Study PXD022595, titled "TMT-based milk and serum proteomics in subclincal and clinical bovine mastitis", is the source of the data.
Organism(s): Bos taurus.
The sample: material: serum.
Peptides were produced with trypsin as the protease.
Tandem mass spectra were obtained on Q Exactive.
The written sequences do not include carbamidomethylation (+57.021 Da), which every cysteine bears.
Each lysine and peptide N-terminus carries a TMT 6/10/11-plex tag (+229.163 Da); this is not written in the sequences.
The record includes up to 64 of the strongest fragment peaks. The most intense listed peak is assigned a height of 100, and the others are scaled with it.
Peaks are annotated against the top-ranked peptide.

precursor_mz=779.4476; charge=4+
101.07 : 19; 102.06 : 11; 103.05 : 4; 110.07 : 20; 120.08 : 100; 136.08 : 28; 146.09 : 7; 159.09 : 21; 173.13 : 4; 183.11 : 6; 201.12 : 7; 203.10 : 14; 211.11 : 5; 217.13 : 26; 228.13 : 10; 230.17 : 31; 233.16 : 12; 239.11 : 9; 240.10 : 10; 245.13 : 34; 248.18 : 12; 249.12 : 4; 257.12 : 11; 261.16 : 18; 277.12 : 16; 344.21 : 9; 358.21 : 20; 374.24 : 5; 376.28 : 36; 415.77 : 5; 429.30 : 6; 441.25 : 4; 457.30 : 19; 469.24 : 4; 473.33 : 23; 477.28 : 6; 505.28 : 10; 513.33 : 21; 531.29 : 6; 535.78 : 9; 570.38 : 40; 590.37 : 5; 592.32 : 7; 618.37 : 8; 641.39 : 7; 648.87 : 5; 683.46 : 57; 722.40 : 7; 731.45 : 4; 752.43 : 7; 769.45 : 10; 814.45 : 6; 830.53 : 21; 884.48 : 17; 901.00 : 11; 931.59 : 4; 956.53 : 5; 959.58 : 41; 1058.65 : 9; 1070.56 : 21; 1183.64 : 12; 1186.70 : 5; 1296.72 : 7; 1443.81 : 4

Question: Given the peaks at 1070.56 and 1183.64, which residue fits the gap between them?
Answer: The difference is 113.08, which corresponds to leucine or isoleucine (L/I), residue mass 113.08.

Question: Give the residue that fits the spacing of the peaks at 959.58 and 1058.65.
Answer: Taking the difference yields 99.07, in agreement with valine (V), residue mass 99.07.

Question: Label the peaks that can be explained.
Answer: 376.28 = y1, 513.33 = y2, 641.39 = y3, 769.45 = y4, 884.48 = y5, 1070.56 = y6, 535.78 = y6++, 1183.64 = y7, 592.32 = y7++, 1296.72 = y8, 648.87 = y8++, 1443.81 = y9, 722.40 = y9++, 901.00 = y12++, 344.21 = b1, 457.30 = b2, 570.38 = b3, 683.46 = b4, 830.53 = b5, 959.58 = b6, 1058.65 = b7, 1186.70 = b8, 752.43 = y4-NH3, 956.53 = y13-NH3++, 429.30 = a2, 931.59 = a6, 217.13 = PF-CO internal, 228.13 = VQ internal, 233.16 = LF-CO internal, 245.13 = PF internal, 249.12 = FE-CO internal, 257.12 = QQ internal, 261.16 = LF internal, 277.12 = FE internal, 358.21 = PFL internal, 374.24 = LLF internal, 505.28 = PFLF internal, 618.37 = PFLFL internal, 101.07 = Q immonium, 102.06 = E immonium, 110.07 = H immonium, 120.08 = F immonium, 159.09 = W immonium, 230.17 = intact tag

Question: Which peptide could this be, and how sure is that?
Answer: NLLLFEVQQPFLFLLWDQQHK
Est. probability: 99%
Alternatives: none